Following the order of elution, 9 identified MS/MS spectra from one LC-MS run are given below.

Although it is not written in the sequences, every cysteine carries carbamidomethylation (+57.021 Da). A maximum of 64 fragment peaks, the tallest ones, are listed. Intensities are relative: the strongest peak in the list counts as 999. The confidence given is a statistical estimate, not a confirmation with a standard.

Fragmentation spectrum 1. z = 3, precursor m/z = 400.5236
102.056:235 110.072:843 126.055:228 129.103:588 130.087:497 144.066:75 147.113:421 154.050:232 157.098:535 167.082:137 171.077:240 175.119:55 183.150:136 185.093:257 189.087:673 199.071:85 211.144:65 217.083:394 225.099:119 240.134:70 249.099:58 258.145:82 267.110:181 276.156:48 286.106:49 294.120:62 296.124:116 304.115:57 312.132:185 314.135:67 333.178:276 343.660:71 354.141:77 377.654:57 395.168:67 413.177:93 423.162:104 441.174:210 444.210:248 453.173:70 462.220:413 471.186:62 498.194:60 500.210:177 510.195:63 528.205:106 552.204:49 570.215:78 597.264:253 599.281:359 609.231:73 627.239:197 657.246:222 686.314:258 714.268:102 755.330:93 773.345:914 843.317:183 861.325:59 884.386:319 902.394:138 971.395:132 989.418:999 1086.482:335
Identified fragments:
m/z 147.113: y1
m/z 276.156: y2
m/z 333.178: y3
m/z 462.220: y4
m/z 599.281: y5
m/z 686.314: y6
m/z 343.660: y6^2+
m/z 773.345: y7
m/z 902.394: y8
m/z 989.418: y9
m/z 1086.482: y10
m/z 211.144: b2
m/z 129.103: y1-H2O
m/z 130.087: y1-NH3
m/z 258.145: y2-H2O
m/z 444.210: y4-H2O
m/z 755.330: y7-H2O
m/z 183.150: a2
m/z 157.098: internal PS-CO
m/z 167.082: internal PS-H2O
m/z 185.093: internal PS
m/z 189.087: internal SE-CO
m/z 199.071: internal SE-H2O
m/z 217.083: internal SE
m/z 225.099: internal SH
m/z 249.099: internal HE-H2O
m/z 267.110: internal HE
m/z 286.106: internal SES-H2O
m/z 294.120: internal SSH-H2O
m/z 296.124: internal PSE-H2O
m/z 304.115: internal SES
m/z 312.132: internal SSH
m/z 314.135: internal PSE
m/z 354.141: internal SHE
m/z 441.174: internal ESSH
m/z 453.173: internal HEGE
m/z 102.056: immonium E
m/z 110.072: immonium H
Peptide: LPSESSHEGEK
Confidence in the match: 99%
Error: +2.0 ppm | Bond coverage: 10 of 10 | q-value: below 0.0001 | Order not shown by the fragments: none

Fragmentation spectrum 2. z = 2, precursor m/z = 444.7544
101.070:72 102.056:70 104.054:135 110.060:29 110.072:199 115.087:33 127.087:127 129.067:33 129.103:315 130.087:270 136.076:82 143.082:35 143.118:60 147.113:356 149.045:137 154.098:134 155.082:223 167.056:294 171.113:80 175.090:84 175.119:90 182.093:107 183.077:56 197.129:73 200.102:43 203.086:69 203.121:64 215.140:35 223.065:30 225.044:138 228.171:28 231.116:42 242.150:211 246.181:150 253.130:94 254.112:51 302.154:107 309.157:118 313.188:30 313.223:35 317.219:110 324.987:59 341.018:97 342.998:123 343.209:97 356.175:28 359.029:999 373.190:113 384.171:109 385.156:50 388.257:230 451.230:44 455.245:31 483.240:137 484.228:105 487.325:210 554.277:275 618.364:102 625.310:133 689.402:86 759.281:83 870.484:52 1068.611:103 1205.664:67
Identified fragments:
m/z 147.113: y1
m/z 246.181: y2
m/z 317.219: y3
m/z 388.257: y4
m/z 487.325: y5
m/z 618.364: y6
m/z 689.402: y7
m/z 200.102: b2
m/z 129.103: y1-H2O
m/z 130.087: y1-NH3
m/z 228.171: y2-H2O
m/z 182.093: b2-H2O
m/z 183.077: b2-NH3
m/z 253.130: b3-H2O
m/z 254.112: b3-NH3
m/z 384.171: b4-H2O
m/z 385.156: b4-NH3
m/z 483.240: b5-H2O
m/z 484.228: b5-NH3
m/z 554.277: b6-H2O
m/z 625.310: b7-H2O
m/z 101.070: a1
m/z 242.150: internal VAA
m/z 302.154: internal AMV
m/z 373.190: internal AAMV
m/z 104.054: immonium M
Peptide: QAAMVAAVK
Confidence in the match: 99%
Error: +4.9 ppm | Bond coverage: 7 of 8 | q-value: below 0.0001 | Order not shown by the fragments: Q1-A2

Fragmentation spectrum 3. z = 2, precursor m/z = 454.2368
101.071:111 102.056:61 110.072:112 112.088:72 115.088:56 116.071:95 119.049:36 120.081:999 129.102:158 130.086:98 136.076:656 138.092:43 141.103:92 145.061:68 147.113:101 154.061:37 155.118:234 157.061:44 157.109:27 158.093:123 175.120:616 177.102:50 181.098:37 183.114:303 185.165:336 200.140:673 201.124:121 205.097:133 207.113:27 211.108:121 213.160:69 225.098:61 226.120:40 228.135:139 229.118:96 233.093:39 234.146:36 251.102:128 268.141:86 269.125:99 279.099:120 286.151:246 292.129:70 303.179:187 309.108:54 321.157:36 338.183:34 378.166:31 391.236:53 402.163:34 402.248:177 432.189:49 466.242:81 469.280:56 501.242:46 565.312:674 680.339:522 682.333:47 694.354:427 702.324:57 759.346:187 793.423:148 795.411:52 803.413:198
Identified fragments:
m/z 175.120: y1
m/z 303.179: y2
m/z 402.248: y3
m/z 565.312: y4
m/z 680.339: y5
m/z 793.423: y6
m/z 228.135: b2
m/z 157.109: y1-H2O
m/z 158.093: y1-NH3
m/z 286.151: y2-NH3
m/z 211.108: b2-NH3
m/z 200.140: a2
m/z 201.124: internal LD-CO
m/z 229.118: internal LD
m/z 251.102: internal DY-CO
m/z 279.099: internal DY
m/z 378.166: internal DYV
m/z 101.071: immonium Q
m/z 112.088: immonium R-NH3
m/z 136.076: immonium Y
Peptide: NLDYVQR
Confidence in the match: 99%
Error: +3.4 ppm | Bond coverage: 6 of 6 | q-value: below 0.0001 | Order not shown by the fragments: none

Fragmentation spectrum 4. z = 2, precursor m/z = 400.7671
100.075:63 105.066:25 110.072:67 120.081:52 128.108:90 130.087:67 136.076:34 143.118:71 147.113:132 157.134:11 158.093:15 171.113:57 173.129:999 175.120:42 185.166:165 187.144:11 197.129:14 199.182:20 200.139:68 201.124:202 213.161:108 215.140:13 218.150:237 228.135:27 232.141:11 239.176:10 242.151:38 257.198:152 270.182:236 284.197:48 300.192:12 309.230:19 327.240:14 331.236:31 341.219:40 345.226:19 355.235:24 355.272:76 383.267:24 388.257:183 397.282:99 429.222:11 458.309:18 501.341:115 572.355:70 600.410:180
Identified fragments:
m/z 147.113: y1
m/z 218.150: y2
m/z 331.236: y3
m/z 388.257: y4
m/z 501.341: y5
m/z 600.410: y6
m/z 201.124: b2
m/z 300.192: b3
m/z 130.087: y1-NH3
m/z 200.139: y2-H2O
m/z 173.129: a2
m/z 143.118: internal IG-CO
m/z 171.113: internal IG
m/z 185.166: internal IV-CO
m/z 213.161: internal IV
m/z 242.151: internal GIA
m/z 270.182: internal VIG
m/z 284.197: internal IGI
m/z 355.235: internal IGIA
m/z 383.267: internal IVIG
Peptide: SIVIGIAK
Confidence in the match: 99%
Error: +3.6 ppm | Bond coverage: 6 of 7 | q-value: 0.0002 | Order not shown by the fragments: S1-I2

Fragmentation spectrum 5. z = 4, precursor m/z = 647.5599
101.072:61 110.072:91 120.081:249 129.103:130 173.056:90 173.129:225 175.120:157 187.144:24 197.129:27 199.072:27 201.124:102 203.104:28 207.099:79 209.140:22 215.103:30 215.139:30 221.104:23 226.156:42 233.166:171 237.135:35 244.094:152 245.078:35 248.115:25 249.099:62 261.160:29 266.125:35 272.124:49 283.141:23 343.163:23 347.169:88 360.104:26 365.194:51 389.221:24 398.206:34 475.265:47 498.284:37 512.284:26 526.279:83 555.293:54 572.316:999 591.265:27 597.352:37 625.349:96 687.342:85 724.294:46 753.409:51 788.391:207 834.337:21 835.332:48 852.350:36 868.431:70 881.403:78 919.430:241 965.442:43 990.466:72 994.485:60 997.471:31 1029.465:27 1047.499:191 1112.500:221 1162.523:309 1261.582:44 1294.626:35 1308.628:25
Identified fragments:
m/z 175.120: y1
m/z 347.169: y3
m/z 475.265: y4
m/z 572.316: y5
m/z 687.342: y6
m/z 788.391: y7
m/z 919.430: y8
m/z 990.466: y9
m/z 1047.499: y10
m/z 1162.523: y11
m/z 1261.582: y12
m/z 261.160: b2
m/z 389.221: b3
m/z 526.279: b4
m/z 625.349: b5
m/z 753.409: b6
m/z 868.431: b7
m/z 997.471: b8
m/z 1112.500: b9
m/z 555.293: y5-NH3
m/z 1029.465: y10-H2O
m/z 1308.628: b11-H2O
m/z 233.166: a2
m/z 498.284: a4
m/z 597.352: a5
m/z 173.056: internal DG
m/z 173.129: internal TV-CO
m/z 187.144: internal LT-CO
m/z 197.129: internal LT-H2O
m/z 201.124: internal TV
m/z 209.140: internal HV-CO
m/z 215.103: internal VD
m/z 215.139: internal LT
m/z 226.156: internal PK
m/z 237.135: internal HV
m/z 244.094: internal QD
m/z 245.078: internal DE
m/z 266.125: internal QH
m/z 272.124: internal VDG
m/z 343.163: internal VQD
m/z 360.104: internal DED
m/z 365.194: internal QHV
m/z 398.206: internal DPKG
m/z 101.072: immonium Q
m/z 110.072: immonium H
m/z 120.081: immonium F
Peptide: FIQHVQDEDLTVDGAMTDPKGDR
Confidence in the match: 99%
Error: +3.3 ppm | Bond coverage: 19 of 22 | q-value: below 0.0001 | Order not shown by the fragments: F1-I2, L10-T11, G21-D22

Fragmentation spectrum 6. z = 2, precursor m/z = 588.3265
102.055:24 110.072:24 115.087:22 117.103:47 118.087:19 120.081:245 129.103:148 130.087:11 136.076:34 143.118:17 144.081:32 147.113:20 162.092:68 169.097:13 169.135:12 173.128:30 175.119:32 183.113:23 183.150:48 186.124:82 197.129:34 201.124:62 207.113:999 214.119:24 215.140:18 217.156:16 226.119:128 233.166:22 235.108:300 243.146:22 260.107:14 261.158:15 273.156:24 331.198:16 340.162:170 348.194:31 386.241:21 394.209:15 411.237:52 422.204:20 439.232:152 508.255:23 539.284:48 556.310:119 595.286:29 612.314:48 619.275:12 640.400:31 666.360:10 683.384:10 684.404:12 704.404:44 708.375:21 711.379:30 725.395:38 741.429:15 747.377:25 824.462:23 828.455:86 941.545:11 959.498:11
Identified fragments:
m/z 118.087: y1
m/z 217.156: y2
m/z 331.198: y3
m/z 556.310: y5
m/z 684.404: y6
m/z 741.429: y7
m/z 828.455: y8
m/z 941.545: y9
m/z 235.108: b2
m/z 348.194: b3
m/z 959.498: b9
m/z 539.284: y5-NH3
m/z 207.113: a2
m/z 173.128: internal LS-CO
m/z 183.113: internal LS-H2O
m/z 186.124: internal GK
m/z 201.124: internal LS
m/z 214.119: internal NV
m/z 226.119: internal PQ
m/z 233.166: internal FL-CO
m/z 261.158: internal FL
m/z 273.156: internal SGK
m/z 340.162: internal PQN
m/z 386.241: internal LSGK
m/z 411.237: internal GKPQ
m/z 439.232: internal PQNV
m/z 120.081: immonium F
Peptide: SFLSGKPQNVV
Confidence in the match: 99%
Error: +3.3 ppm | Bond coverage: 8 of 10 | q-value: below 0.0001 | Order not shown by the fragments: S1-F2, P7-Q8

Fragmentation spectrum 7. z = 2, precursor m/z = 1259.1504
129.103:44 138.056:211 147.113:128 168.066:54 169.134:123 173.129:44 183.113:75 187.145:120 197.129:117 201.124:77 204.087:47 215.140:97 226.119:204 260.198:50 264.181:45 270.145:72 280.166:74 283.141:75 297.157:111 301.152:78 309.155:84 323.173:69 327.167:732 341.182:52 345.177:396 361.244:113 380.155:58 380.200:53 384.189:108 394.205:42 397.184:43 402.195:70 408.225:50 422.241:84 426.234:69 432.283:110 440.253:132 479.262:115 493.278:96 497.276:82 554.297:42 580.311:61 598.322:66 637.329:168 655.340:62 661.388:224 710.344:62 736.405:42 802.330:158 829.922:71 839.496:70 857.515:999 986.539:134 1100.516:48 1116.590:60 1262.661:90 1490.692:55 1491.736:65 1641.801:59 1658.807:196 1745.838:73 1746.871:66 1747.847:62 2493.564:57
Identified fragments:
m/z 147.113: y1
m/z 260.198: y2
m/z 361.244: y3
m/z 432.283: y4
m/z 661.388: y6
m/z 857.515: y8
m/z 986.539: y9
m/z 1262.661: y11
m/z 829.922: y16^2+
m/z 345.177: b4
m/z 129.103: y1-H2O
m/z 839.496: y8-H2O
m/z 1641.801: y16-NH3
m/z 226.119: b3-H2O
m/z 327.167: b4-H2O
m/z 440.253: b5-H2O
m/z 497.276: b6-H2O
m/z 554.297: b7-H2O
m/z 655.340: b8-H2O
m/z 169.134: internal PV-CO
m/z 173.129: internal VT-CO
m/z 183.113: internal VT-H2O
m/z 187.145: internal TI-CO
m/z 197.129: internal PV
m/z 201.124: internal VT
m/z 215.140: internal TI
m/z 283.141: internal PAGG
m/z 301.152: internal TQA
m/z 397.184: internal PAGGN
m/z 426.234: internal PVTQ
m/z 598.322: internal PVTQAT
Peptide: GSVTIGGTVSPAGGNFEEPVTQATLK
Confidence in the match: 90%
Error: +4.1 ppm | Bond coverage: 10 of 25 | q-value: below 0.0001 | Order not shown by the fragments: G1-T4, I5-S10, P11-N15, F16-E17, P19-V20, T21-Q22

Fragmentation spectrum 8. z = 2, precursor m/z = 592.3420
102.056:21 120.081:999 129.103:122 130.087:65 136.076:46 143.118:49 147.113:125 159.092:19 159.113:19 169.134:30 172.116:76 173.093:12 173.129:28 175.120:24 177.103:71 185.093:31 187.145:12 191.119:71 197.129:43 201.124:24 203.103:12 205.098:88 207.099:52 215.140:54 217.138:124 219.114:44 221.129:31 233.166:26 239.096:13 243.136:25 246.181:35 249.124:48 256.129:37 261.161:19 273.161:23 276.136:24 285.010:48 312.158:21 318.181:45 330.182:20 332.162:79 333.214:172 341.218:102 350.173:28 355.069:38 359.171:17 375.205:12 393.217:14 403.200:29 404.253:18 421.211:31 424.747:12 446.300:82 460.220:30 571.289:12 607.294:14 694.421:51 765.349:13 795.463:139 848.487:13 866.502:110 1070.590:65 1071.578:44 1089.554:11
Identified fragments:
m/z 147.113: y1
m/z 246.181: y2
m/z 333.214: y3
m/z 446.300: y4
m/z 694.421: y6
m/z 795.463: y7
m/z 866.502: y8
m/z 1070.590: y10
m/z 318.181: b3
m/z 129.103: y1-H2O
m/z 130.087: y1-NH3
m/z 848.487: y8-H2O
m/z 424.747: y8-H2O^2+
m/z 143.118: a2
m/z 173.093: internal AT
m/z 173.129: internal IS-CO
m/z 177.103: internal GF-CO
m/z 185.093: internal TT-H2O
m/z 191.119: internal FA-CO
m/z 201.124: internal IS
m/z 203.103: internal TT
m/z 205.098: internal GF
m/z 219.114: internal FA
m/z 221.129: internal TF-CO
m/z 233.166: internal FI-CO
m/z 249.124: internal TF
m/z 261.161: internal FI
m/z 276.136: internal GFA
m/z 332.162: internal TTF-H2O
m/z 350.173: internal TTF
m/z 421.211: internal FATT
m/z 120.081: immonium F
Peptide: IGFATTFISVK
Confidence in the match: 99%
Error: +3.9 ppm | Bond coverage: 8 of 10 | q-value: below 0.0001 | Order not shown by the fragments: G2-F3, T6-F7

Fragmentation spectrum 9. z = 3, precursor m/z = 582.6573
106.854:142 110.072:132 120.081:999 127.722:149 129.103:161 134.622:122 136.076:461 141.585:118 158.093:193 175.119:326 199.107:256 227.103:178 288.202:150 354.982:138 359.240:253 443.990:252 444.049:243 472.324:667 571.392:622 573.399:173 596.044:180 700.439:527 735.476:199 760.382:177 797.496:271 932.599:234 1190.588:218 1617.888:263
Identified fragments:
m/z 175.119: y1
m/z 288.202: y2
m/z 359.240: y3
m/z 472.324: y4
m/z 571.392: y5
m/z 700.439: y6
m/z 158.093: y1-NH3
m/z 199.107: internal PE-CO
m/z 227.103: internal PE
m/z 120.081: immonium F
m/z 136.076: immonium Y
Peptide: APFYEIDLPEVIALR
Confidence in the match: 99%
Error: +5.8 ppm | Bond coverage: 6 of 14 | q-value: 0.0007 | Order not shown by the fragments: A1-P9

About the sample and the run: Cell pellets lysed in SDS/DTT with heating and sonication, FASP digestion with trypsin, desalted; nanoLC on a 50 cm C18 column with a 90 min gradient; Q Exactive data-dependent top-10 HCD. Sample details: material: cell pellet. Digested with trypsin. Spectra from Q Exactive.